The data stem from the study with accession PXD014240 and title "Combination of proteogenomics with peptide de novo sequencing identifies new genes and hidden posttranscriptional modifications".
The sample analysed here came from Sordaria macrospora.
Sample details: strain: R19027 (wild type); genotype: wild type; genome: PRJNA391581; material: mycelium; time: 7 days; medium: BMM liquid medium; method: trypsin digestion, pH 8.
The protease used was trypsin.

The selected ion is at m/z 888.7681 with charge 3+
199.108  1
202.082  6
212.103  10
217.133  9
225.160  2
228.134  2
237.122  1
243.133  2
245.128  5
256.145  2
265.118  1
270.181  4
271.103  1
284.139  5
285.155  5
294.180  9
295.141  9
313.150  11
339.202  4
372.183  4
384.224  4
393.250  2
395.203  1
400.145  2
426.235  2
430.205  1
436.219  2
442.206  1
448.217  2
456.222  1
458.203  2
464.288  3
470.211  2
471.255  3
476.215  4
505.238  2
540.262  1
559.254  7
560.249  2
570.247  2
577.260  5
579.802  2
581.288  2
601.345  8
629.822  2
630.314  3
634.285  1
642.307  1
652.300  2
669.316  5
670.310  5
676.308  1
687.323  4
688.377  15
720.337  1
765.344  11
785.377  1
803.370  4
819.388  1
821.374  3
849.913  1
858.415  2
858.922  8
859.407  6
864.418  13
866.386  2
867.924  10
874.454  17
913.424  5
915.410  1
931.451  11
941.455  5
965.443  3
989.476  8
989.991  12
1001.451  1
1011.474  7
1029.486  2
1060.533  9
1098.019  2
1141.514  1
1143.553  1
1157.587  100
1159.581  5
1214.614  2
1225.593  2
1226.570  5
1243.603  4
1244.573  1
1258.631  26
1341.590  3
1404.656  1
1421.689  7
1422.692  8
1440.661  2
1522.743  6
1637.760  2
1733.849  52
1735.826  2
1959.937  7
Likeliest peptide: VGLNSSEPFPNTYTPWWSHAVFK
Match confidence: 99%
Modifications: none; Molecular formula: C127H174N30O34; Mass error: +0.6 ppm; Bond coverage: 16 of 22; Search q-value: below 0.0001; Protein: Very-long-chain 3-oxoacyl-CoA reductase (SMACR_01146, A0A8S8ZU05); Location: 277-299; Organism: Sordaria macrospora; Observed mass: 2663.282 Da; Order not fixed by the main ion series: V1-L3, S6-E7, P8-F9, P10-N11, F22-K23
Peak identities: y2 (294.180); y3 (393.250); y4 (464.288); y5 (601.345); y6 (688.377); y7 (874.454); y8 (1060.533); y9 (1157.587); y10 (1258.631); y10++ (629.822); y11 (1421.689); y12 (1522.743); y14 (1733.849); y16++ (989.476); b3 (270.181); b4 (384.224); b5 (471.255); b7 (687.323); b9 (931.451); b12 (1243.603); y11-NH3 (1404.656); y14-H2O++ (858.415); y16-H2O (1959.937); b7-H2O (669.316); b7-NH3 (670.310); b10-NH3 (1011.474); b12-H2O (1225.593); b12-NH3 (1226.570); internal TP (199.108); internal NS (202.082); internal PN (212.103); internal PF-CO (217.133); internal LN (228.134); internal TY-CO (237.122); internal PF (245.128); internal PW-CO (256.145); internal TY (265.118); internal PW (284.139); internal GLN (285.155); internal PNT-H2O (295.141); internal PNT (313.150); internal SHAV (395.203); internal PFPN (456.222); internal PNTY (476.215); internal PNTYT (577.260); internal PFPNTY (720.337); internal PWWSHA (765.344); y11 M+1 (1422.692)